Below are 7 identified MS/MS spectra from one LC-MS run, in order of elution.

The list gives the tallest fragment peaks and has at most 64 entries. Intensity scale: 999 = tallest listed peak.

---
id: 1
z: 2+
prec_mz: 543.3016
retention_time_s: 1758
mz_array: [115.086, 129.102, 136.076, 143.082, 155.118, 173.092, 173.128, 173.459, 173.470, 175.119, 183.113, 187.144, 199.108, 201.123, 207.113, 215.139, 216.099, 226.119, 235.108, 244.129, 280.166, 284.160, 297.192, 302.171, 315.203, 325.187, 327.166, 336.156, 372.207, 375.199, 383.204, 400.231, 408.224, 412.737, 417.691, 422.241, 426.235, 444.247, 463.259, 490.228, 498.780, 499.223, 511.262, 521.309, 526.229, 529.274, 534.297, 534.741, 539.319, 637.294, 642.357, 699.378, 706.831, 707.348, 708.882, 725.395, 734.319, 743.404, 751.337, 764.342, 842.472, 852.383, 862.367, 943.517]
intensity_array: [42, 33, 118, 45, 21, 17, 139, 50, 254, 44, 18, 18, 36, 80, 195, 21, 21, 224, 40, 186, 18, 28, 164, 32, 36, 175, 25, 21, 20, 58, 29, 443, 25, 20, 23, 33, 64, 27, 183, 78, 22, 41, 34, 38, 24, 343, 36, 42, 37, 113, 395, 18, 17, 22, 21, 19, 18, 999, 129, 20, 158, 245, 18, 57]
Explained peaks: 175.119 [y1], 400.231 [y4], 529.274 [y5], 642.357 [y6], 743.404 [y7], 372.207 [y7++], 842.472 [y8], 943.517 [y9], 143.082 [b2], 244.129 [b3], 444.247 [b5], 383.204 [y4-NH3], 511.262 [y5-H2O], 725.395 [y7-H2O], 412.737 [y8-H2O++], 463.259 [y9-H2O++], 498.780 [y10-H2O++], 226.119 [b3-H2O], 325.187 [b4-H2O], 426.235 [b5-H2O], 539.319 [b6-H2O], 115.086 [a2], 534.297 [prec-H2O++], 173.092 [AT internal], 173.128 [TV-CO internal], 183.113 [TV-H2O internal], 187.144 [TL-CO internal], 201.123 [TV internal], 215.139 [TL internal], 284.160 [TVT-H2O internal], 302.171 [TVT internal]
Call: AATVTLEPAGR
Certainty: 99%
Competing matches: n/a
Calculated monoisotopic mass: 1084.5877 Da
Precursor mass error: +0.9 ppm

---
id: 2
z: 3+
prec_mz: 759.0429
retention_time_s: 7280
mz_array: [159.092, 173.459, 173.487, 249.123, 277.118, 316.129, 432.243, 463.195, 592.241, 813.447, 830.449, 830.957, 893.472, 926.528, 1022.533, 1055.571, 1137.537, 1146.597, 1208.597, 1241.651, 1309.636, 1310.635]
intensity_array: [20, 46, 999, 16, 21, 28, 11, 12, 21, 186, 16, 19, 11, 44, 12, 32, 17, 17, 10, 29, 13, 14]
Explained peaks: 432.243 [y4], 893.472 [y8], 1022.533 [y9], 1137.537 [y10], 1208.597 [y11], 1309.636 [y12], 1310.635 [y12 M+1]
Call: TAFISDFAITADENTFVGDIK
Certainty: 90%
Competing matches: n/a
Calculated monoisotopic mass: 2274.1056 Da
Precursor mass error: +0.6 ppm

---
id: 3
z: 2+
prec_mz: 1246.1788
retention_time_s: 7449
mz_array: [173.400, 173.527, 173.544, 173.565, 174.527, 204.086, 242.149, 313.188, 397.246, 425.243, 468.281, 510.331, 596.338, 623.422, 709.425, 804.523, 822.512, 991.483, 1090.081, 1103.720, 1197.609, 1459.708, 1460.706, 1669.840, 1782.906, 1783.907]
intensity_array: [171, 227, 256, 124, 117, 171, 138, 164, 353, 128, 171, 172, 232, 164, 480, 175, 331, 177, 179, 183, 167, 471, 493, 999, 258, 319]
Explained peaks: 991.483 [y8], 1459.708 [y13], 1669.840 [y15], 1782.906 [y16], 1090.081 [y20++], 242.149 [b2], 313.188 [b3], 596.338 [b6], 709.425 [b7], 822.512 [b8], 397.246 [PSVI internal], 510.331 [PSVIL internal], 1460.706 [y13 M+1], 1783.907 [y16 M+1]
Call: IQAPSVILPLPGQSVDQLC[+58.0055]VDLK
Certainty: 90%
Competing matches: n/a
Calculated monoisotopic mass: 2490.3404 Da
Precursor mass error: +1.1 ppm

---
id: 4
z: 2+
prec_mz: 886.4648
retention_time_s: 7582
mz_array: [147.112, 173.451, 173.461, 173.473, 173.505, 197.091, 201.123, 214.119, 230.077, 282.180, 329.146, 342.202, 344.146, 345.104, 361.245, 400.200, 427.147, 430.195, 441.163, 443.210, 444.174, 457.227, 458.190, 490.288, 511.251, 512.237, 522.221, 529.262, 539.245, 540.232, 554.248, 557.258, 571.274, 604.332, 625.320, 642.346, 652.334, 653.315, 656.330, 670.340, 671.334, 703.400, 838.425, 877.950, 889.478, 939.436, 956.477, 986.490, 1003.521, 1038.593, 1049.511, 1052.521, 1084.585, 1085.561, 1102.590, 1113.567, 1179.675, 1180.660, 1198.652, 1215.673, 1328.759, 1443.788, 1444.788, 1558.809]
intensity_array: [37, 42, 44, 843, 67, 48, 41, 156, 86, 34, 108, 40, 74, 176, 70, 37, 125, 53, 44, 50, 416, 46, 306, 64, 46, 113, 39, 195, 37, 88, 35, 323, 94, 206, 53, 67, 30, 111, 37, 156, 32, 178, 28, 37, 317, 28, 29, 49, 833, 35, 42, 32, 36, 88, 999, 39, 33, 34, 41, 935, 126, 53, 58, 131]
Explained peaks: 147.112 [y1], 361.245 [y3], 490.288 [y4], 604.332 [y5], 703.400 [y6], 889.478 [y7], 1003.521 [y8], 1102.590 [y9], 1215.673 [y10], 1328.759 [y11], 1443.788 [y12], 1558.809 [y13], 214.119 [b2], 329.146 [b3], 444.174 [b4], 557.258 [b5], 670.340 [b6], 986.490 [y8-NH3], 1084.585 [y9-H2O], 1085.561 [y9-NH3], 1198.652 [y10-NH3], 197.091 [b2-NH3], 427.147 [b4-NH3], 539.245 [b5-H2O], 540.232 [b5-NH3], 652.334 [b6-H2O], 653.315 [b6-NH3], 529.262 [a5], 642.346 [a6], 877.950 [prec-NH3++], 230.077 [ND internal], 342.202 [DII internal], 344.146 [DDI internal], 345.104 [NDD internal], 400.200 [VNW internal], 457.227 [DDII internal], 458.190 [NDDI internal], 1444.788 [y12 M+1]
Call: VNDDIIVNWVNETLK
Certainty: 98%
Competing matches: n/a
Calculated monoisotopic mass: 1770.9152 Da
Precursor mass error: -0.1 ppm

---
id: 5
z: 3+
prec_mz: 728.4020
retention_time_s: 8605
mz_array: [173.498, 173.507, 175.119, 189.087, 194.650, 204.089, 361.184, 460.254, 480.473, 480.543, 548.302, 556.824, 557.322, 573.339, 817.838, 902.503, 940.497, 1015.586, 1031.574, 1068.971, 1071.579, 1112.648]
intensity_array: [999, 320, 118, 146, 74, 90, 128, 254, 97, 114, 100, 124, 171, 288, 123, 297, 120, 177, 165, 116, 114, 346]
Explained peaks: 175.119 [y1], 361.184 [y3], 460.254 [y4], 573.339 [y5], 902.503 [y8], 1015.586 [y9], 1112.648 [y10], 556.824 [y10++], 1071.579 [b12], 557.322 [y10++ M+1]
Call: GEGTGVLGSLSLPLSELLVADR
Certainty: 90%
Competing matches: n/a
Calculated monoisotopic mass: 2182.1845 Da
Precursor mass error: -0.2 ppm

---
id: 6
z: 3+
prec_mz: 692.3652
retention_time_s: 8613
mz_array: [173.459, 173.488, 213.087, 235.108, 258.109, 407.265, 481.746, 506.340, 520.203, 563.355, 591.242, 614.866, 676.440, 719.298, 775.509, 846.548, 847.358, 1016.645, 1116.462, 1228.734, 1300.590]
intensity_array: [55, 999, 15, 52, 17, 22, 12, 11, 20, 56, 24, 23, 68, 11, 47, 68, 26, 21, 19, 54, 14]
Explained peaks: 407.265 [y3], 506.340 [y4], 563.355 [y5], 676.440 [y6], 775.509 [y7], 846.548 [y8], 1016.645 [y10], 1228.734 [y12], 614.866 [y12++], 520.203 [b5], 591.242 [b6], 719.298 [b7], 847.358 [b8], 1116.462 [b11], 1300.590 [b13], 235.108 [a2], 258.109 [GEA internal]
Call: DFGEAAQQPDGLAVLGVFLK
Certainty: 99%
Competing matches: n/a
Calculated monoisotopic mass: 2074.0735 Da
Precursor mass error: +0.1 ppm
Protein's organism: Sus scrofa

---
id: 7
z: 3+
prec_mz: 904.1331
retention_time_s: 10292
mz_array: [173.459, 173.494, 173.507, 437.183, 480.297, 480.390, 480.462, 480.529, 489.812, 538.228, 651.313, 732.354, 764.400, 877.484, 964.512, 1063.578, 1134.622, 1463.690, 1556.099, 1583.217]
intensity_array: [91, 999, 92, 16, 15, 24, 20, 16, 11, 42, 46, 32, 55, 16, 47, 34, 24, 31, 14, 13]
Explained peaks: 437.183 [y3], 538.228 [y4], 651.313 [y5], 764.400 [y6], 877.484 [y7], 964.512 [y8], 1063.578 [y9], 1134.622 [y10], 732.354 [b7], 1463.690 [b14]
Call: VGYTPDVLTDTTAELAVSLLLTTC[+58.0055]R
Certainty: 90%
Competing matches: n/a
Calculated monoisotopic mass: 2709.3783 Da
Precursor mass error: -0.3 ppm

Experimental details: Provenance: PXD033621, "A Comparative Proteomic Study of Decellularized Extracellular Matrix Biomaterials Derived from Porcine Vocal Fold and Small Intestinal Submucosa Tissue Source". Organism of origin: Sus scrofa. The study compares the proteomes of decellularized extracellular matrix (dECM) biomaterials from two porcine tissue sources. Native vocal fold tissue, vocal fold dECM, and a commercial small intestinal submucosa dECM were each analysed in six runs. The peptides come from proteins digested with trypsin. For these measurements the instrument was Orbitrap Fusion.